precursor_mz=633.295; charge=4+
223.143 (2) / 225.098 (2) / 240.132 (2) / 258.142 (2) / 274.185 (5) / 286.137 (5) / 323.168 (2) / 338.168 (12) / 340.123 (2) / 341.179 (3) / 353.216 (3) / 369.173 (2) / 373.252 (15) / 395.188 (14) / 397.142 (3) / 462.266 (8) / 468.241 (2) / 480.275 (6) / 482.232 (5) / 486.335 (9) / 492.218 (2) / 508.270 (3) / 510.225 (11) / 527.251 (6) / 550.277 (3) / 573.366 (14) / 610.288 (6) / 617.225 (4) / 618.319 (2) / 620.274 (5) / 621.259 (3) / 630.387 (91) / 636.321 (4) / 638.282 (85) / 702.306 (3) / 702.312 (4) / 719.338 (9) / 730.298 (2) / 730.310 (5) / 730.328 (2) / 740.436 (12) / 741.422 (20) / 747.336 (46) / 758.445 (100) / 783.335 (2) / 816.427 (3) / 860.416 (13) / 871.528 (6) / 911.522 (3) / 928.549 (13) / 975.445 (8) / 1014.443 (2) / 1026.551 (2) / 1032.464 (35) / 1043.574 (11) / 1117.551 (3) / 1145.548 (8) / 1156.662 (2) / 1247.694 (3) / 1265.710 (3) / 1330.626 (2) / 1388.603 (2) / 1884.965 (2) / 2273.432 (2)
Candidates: unknown
Neutral mass: 2529.151 Da

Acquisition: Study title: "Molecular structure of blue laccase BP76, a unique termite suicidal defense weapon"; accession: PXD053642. Organism of origin: Neocapritermes taracua. Sample details: material: purified blue laccase BP76 protein; extract: LysC and trypsin digest. The peptides result from digestion with trypsin. The instrument used was timsTOF SCP.